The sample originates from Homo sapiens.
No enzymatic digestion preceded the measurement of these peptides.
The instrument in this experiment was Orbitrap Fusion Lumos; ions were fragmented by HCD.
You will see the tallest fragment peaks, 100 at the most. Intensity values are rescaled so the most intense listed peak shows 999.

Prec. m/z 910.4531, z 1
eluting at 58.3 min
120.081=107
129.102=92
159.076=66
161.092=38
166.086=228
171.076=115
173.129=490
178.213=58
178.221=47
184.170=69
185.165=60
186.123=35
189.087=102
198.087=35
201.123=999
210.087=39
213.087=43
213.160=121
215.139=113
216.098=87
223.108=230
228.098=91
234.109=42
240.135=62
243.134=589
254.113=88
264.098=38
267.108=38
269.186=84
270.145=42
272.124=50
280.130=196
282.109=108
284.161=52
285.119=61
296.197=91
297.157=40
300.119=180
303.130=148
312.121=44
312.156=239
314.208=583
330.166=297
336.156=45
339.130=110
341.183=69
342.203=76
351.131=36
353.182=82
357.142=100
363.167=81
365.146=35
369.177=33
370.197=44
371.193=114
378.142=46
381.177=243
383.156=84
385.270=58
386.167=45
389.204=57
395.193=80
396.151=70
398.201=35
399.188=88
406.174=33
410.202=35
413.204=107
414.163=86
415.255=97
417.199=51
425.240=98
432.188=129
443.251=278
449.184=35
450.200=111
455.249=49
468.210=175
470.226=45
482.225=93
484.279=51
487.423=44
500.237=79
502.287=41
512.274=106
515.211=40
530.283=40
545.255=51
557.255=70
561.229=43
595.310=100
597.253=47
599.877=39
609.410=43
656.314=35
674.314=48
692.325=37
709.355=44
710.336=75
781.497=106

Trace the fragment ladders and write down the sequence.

The uncharged mass of the precursor at m/z 910.4531 (1+) is 909.446 Da.

From the C-terminus, the y series, with water plus one proton (19.018) as its origin:
y1 166.086: +147.068 = F
y2 223.108: +57.022 = G
y3 280.130: +57.022 = G
y4 381.177: +101.047 = T
y5 468.210: +87.033 = S
y6 597.253: +129.043 = E
y7 710.336: +113.083 = L/I
Mass difference, last y ion to MH+: 200.12 = a gap (could be L/I + S, or T + V, in either order)

Take a proton (1.007) as the start and read the b series from the N-terminus:
b2 201.123: +200.116 = a gap (could be L/I + S, or T + V, in either order)
b3 314.208: +113.085 = L/I
b4 443.251: +129.043 = E
b5 530.283: +87.032 = S

These steps get as far as {200.116}LESTGGF, leaving the gaps open. L is written for L/I.

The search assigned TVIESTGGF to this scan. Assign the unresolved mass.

TV weighs 200.116, for the gap of 200.116.
Peptide mass: 909.444 Da (calculated).

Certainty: 0.99
Ion assignments: b2 at 201.123, b3 at 314.208, a2 at 173.129, int IES at 330.166, b4 at 443.251, y4 at 381.177, int IES-18 at 312.156, y2 at 223.108, y1 at 166.086, y3 at 280.130, y5 at 468.210, int STGG at 303.130, y5-18 at 450.200, imm. F at 120.081, b5-18 at 512.274, b4-18 at 425.240, a4 at 415.255, int TGG at 216.098, y4-18 at 363.167, int VIE at 342.203, y7 at 710.336, y6 at 597.253, a5 at 502.287, b5 at 530.283, y7-18 at 692.325, int TGG-18 at 198.087